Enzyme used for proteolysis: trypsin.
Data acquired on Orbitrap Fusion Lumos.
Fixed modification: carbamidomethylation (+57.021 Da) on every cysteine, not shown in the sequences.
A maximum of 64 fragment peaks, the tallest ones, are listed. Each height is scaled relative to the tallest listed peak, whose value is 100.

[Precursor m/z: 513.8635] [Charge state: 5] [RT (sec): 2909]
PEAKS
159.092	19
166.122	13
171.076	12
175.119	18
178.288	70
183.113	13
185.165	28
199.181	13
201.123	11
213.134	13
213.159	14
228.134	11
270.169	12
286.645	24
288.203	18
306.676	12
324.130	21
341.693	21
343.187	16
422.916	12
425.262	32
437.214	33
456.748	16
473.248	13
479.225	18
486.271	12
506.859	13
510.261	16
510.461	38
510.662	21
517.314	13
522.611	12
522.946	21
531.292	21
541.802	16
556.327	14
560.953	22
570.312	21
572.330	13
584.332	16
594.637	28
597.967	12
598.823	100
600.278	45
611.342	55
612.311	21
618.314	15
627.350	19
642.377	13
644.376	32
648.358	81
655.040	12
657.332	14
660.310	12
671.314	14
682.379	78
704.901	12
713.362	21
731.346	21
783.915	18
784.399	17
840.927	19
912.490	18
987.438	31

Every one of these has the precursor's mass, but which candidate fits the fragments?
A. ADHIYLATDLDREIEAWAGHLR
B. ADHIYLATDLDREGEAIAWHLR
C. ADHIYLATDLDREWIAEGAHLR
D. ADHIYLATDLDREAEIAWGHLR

Choice B, ADHIYLATDLDREGEAIAWHLR.

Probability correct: 99%
Annotation: 159.092 imm W; 175.119 y1+; 213.134 y3++; 288.203 y2+; 324.130 b3+; 341.693 y5++; 425.262 y3+; 437.214 b4+; 510.261 p-H2O^5; 510.461 p-NH3^5; 510.662 p-NH3^5 isotope; 522.611 y13+++; 522.946 y13+++ isotope; 560.953 y14+++; 594.637 y15+++; 600.278 b5+; 611.342 y4+; 618.314 y16+++; 682.379 y5+; 713.362 b6+; 784.399 b7+; 840.927 y14++